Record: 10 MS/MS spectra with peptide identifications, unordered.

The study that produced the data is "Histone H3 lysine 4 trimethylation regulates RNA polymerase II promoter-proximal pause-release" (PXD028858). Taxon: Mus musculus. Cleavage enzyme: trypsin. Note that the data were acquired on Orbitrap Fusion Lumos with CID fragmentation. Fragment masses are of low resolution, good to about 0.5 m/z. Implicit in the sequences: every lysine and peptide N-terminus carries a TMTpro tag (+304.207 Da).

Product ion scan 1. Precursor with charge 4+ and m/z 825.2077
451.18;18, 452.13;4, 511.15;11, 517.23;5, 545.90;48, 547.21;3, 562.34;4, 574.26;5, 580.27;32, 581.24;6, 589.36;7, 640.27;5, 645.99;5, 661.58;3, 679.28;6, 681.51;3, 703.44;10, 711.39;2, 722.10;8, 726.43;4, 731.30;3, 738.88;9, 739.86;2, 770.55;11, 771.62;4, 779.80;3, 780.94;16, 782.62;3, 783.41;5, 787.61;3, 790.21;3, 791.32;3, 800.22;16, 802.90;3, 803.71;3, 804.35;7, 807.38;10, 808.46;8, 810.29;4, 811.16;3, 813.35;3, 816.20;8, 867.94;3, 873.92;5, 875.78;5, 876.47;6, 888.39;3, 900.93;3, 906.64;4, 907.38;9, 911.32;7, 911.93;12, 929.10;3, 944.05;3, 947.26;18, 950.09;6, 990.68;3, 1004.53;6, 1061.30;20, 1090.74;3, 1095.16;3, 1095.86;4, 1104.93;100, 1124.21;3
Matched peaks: 451.18 y1, 452.13 y1 13C, 545.90 y7 2+, 574.26 b3, 580.27 y2, 581.24 y2 13C, 679.28 y3, 703.44 y10 2+, 738.88 y11 2+, 770.55 b5, 771.62 b5 13C, 911.93 b15 2+, 947.26 b16 2+, 1061.30 b18 2+, 1104.93 b19 2+
Call: VAVPVPVQEVEIDAAADLSGPQEVEK [confident, 99%]
PTMs: only the fixed ones | Intensity explained: 56% | Bonds covered: 9 of 25 | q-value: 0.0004

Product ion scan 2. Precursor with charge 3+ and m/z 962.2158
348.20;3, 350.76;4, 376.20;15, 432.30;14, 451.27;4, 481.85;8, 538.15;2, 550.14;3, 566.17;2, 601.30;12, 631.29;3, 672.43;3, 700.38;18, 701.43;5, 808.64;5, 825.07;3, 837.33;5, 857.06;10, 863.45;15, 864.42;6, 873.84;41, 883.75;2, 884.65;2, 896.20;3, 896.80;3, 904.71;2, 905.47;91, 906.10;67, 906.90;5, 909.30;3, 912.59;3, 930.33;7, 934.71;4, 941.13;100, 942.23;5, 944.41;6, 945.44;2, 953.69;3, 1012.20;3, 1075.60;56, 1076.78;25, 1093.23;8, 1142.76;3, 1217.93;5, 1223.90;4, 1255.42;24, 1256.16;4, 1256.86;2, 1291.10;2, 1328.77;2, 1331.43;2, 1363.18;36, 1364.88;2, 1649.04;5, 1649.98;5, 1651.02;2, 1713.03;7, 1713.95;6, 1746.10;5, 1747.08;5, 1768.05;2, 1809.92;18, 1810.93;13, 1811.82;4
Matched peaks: 348.20 a1, 376.20 b1, 432.30 b5 2+, 451.27 y1, 601.30 b3, 672.43 a4, 700.38 b4, 701.43 b4 13C, 808.64 y8 2+, 857.06 y9 2+, 863.45 b5, 864.42 b5 13C, 905.47 y10 2+, 1075.60 b7, 1076.78 b7 13C, 1093.23 y13 2+, 1142.76 y14 2+, 1255.42 y16 2+, 1713.03 y9, 1713.95 y9 13C, 1809.92 y10, 1810.93 y10 13C
Call: APQVYVLPPPEEEM(ox)TKK [confident, 99%]
PTMs: oxidation on M14 | Intensity explained: 49% | Bonds covered: 8 of 16 | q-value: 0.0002

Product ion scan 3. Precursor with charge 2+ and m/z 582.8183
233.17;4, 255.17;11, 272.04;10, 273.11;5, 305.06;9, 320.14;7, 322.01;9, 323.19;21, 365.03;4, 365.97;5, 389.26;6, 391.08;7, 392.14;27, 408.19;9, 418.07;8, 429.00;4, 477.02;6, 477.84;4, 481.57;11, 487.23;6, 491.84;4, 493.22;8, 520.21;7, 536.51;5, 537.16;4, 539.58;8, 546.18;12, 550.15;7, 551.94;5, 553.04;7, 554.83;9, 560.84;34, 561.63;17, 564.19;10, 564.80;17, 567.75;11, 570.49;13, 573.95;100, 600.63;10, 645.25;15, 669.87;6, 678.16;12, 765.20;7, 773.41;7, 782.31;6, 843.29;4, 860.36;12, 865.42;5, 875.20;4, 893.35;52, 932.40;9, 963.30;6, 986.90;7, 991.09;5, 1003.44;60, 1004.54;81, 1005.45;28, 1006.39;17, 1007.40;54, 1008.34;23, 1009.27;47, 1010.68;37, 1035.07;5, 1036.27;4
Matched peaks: 272.04 y2, 323.19 y6 2+, 392.14 b1, 487.23 y4, 520.21 b2, 573.95 p-H2O 2+, 645.25 y6, 678.16 b4, 765.20 b5, 773.41 y7, 865.42 a6, 893.35 b6
Call: SQGTSQPR [probable, 90%]
PTMs: only the fixed ones | Intensity explained: 28% | Bonds covered: 5 of 7 | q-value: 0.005

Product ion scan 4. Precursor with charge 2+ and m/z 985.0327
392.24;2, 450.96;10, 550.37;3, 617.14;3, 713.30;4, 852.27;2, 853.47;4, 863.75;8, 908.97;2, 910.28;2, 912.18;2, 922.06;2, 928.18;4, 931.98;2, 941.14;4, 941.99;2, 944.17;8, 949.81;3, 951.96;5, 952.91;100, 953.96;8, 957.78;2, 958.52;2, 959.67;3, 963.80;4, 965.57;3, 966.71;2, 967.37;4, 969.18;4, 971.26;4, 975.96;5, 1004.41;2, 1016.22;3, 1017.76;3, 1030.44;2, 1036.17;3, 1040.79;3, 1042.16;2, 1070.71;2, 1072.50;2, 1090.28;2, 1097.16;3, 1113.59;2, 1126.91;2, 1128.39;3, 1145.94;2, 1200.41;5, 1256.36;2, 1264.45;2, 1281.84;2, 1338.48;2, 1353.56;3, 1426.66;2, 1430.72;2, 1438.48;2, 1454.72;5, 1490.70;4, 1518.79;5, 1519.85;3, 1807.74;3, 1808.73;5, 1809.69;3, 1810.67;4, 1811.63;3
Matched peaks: 392.24 b1, 450.96 a2 or y1, 550.37 y2, 713.30 y3, 852.27 b5, 975.96 p-H2O 2+, 1004.41 y5, 1128.39 b7, 1256.36 b8, 1490.70 y9
Call: SSPEM(ox)LYQYVK [probable, 90%]
PTMs: oxidation on M5 | Intensity explained: 12% | Bonds covered: 7 of 10 | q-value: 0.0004

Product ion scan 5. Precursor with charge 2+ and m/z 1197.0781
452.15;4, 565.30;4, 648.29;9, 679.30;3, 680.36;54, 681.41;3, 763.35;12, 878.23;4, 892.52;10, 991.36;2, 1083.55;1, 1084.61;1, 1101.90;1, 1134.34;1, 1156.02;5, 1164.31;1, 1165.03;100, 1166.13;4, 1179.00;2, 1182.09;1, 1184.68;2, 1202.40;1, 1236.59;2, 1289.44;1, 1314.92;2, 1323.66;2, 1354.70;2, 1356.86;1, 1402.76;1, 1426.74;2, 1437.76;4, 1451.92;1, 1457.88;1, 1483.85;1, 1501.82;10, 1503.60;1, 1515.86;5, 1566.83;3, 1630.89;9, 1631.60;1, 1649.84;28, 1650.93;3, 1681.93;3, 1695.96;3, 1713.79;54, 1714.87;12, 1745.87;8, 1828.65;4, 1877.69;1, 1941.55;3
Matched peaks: 452.15 b1, 565.30 b2, 648.29 y6, 680.36 b3, 681.41 b3 13C, 763.35 y7, 878.23 y8, 892.52 b5, 991.36 y9, 1184.68 b7-H2O, 1402.76 b9, 1501.82 y13, 1515.86 b10, 1630.89 b11, 1713.79 y15, 1714.87 y15 13C, 1745.87 b12, 1828.65 y16
Call: FLDPDM(ox)YSLIDDSTGDLR [confident, 99%]
PTMs: oxidation on M6 | Intensity explained: 52% | Bonds covered: 8 of 17 | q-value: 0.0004

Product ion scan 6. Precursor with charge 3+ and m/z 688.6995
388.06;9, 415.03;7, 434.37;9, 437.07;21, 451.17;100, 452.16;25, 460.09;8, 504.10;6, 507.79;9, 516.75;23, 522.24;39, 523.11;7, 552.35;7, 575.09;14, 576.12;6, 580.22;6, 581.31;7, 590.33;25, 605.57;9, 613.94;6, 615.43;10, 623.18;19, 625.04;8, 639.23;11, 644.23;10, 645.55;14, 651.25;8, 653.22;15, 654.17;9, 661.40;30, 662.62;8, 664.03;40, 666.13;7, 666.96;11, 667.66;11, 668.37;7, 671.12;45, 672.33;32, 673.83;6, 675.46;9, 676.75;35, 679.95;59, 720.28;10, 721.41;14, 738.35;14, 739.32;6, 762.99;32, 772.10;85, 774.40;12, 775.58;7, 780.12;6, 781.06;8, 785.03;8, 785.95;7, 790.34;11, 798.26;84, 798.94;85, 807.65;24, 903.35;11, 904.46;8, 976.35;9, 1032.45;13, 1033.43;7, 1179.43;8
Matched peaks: 451.17 y1, 452.16 y1 13C, 507.79 b6-H2O 2+ or y6-H2O 2+, 516.75 y6 2+ or b6 2+, 522.24 y2, 523.11 y2 13C, 590.33 b7 2+, 623.18 y3, 644.23 b3-NH3, 661.40 b3, 664.03 b8 2+, 721.41 b9 2+ or y4-NH3, 738.35 y4, 739.32 y4 13C, 762.99 b10-H2O 2+, 772.10 b10 2+, 774.40 b4, 775.58 b4 13C, 798.26 b11-H2O 2+, 807.65 b11 2+, 903.35 b5, 904.46 b5 13C, 1032.45 y6 or b6, 1179.43 b7
Call: NELLEEFM(ox)DTAK [confident, 99%]
PTMs: oxidation on M8 | Intensity explained: 53% | Bonds covered: 8 of 11 | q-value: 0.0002

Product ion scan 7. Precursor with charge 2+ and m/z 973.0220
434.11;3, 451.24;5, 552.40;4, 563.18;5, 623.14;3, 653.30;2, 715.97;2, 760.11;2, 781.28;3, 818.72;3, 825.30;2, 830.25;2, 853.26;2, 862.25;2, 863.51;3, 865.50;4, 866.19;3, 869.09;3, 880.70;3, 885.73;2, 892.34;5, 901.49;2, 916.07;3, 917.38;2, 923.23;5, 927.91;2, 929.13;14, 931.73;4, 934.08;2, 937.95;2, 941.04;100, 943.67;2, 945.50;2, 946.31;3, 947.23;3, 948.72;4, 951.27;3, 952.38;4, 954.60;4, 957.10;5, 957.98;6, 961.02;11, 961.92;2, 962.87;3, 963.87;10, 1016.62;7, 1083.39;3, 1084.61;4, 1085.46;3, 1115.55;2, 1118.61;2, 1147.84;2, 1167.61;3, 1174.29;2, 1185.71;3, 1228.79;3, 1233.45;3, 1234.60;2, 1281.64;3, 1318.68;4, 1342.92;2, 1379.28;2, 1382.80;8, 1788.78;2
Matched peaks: 434.11 b1, 563.18 b2, 901.49 b6, 929.13 y8, 963.87 p-H2O 2+, 1016.62 b7, 1228.79 b9, 1382.80 y13
Call: EEPVAADVINPM(ox)ALR [probable, 90%]
PTMs: oxidation on M12 | Intensity explained: 16% | Bonds covered: 5 of 14 | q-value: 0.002

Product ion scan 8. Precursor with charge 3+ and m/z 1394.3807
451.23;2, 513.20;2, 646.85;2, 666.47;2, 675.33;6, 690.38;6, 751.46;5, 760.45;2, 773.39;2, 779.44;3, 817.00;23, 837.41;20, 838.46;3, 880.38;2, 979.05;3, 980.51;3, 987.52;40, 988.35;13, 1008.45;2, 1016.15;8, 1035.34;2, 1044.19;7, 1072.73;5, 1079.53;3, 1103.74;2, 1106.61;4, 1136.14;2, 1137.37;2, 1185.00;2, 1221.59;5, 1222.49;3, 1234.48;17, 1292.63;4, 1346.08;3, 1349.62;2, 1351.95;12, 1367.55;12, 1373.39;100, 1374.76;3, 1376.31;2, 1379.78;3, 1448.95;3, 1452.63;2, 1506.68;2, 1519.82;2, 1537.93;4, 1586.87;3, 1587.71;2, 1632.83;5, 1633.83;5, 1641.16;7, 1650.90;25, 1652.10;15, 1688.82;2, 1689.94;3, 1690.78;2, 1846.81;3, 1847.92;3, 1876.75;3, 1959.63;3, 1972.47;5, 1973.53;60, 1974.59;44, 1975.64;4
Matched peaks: 451.23 y1, 690.38 b4, 779.44 y5, 817.00 b14-H2O 2+, 837.41 b5, 838.46 b5 13C, 880.38 y6, 980.51 b17 2+, 1016.15 b18 2+, 1072.73 b19 2+, 1106.61 b8, 1221.59 b9, 1222.49 b9 13C, 1292.63 b10, 1349.62 b11, 1373.39 y23 2+, 1379.78 y10, 1632.83 b14-H2O, 1650.90 b14, 1846.81 b16, 1847.92 b16 13C
Call: NEAAM(ox)PTADAGSTLPVIAIPGIM(ox)EDELEQTGAEAK [confident, 98%]
PTMs: oxidation on M5 and oxidation on M23 | Intensity explained: 42% | Bonds covered: 16 of 34 | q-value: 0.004

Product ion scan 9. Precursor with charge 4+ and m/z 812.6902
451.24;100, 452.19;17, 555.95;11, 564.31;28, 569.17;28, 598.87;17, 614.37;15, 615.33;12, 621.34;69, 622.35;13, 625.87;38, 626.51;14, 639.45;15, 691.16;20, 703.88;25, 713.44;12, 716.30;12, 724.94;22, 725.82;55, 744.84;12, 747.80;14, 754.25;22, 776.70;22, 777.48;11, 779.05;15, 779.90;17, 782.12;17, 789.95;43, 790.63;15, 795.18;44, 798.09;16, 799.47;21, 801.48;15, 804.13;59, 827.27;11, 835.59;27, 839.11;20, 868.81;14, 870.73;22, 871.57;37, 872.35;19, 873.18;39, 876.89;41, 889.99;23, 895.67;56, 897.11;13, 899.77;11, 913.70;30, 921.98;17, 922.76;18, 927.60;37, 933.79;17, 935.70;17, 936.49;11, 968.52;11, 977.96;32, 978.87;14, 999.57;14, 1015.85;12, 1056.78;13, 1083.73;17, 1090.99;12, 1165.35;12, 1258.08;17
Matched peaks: 451.24 y1, 452.19 y1 13C, 564.31 y2, 621.34 y3, 622.35 y3 13C, 691.16 b3, 754.25 y12 2+, 835.59 y13 2+, 871.57 b12 2+, 899.77 y14 2+, 921.98 b13 2+, 935.70 y15 2+, 999.57 y16 2+
Call: WEAYLGLLQAEYTEGDALDALGLK [probable, 90%]
PTMs: only the fixed ones | Intensity explained: 26% | Bonds covered: 10 of 23 | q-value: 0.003

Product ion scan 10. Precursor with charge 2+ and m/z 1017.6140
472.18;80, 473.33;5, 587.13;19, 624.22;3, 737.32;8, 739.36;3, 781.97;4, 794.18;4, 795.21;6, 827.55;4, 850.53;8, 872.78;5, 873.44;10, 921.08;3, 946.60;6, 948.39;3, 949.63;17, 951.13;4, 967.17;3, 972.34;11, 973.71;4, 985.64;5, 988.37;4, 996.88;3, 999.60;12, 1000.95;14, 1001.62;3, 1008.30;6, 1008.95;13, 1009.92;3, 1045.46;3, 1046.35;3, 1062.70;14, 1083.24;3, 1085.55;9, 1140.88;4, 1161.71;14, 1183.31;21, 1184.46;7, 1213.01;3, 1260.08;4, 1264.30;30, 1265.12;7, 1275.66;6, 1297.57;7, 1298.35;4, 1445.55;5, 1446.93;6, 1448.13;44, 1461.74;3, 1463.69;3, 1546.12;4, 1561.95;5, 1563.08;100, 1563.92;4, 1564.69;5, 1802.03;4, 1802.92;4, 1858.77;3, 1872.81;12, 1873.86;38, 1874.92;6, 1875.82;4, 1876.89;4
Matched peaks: 472.18 y4, 473.33 y4 13C, 587.13 y5, 737.32 b1, 850.53 b2, 873.44 y8, 949.63 b3, 972.34 y9, 1045.46 b4-NH3, 1062.70 b4, 1085.55 y10, 1161.71 b5, 1275.66 b6, 1297.57 y12, 1448.13 b8, 1563.08 b9, 1563.92 b9 13C
Call: KLVIVNGDDPLSR [confident, 99%]
PTMs: only the fixed ones | Intensity explained: 54% | Bonds covered: 8 of 12 | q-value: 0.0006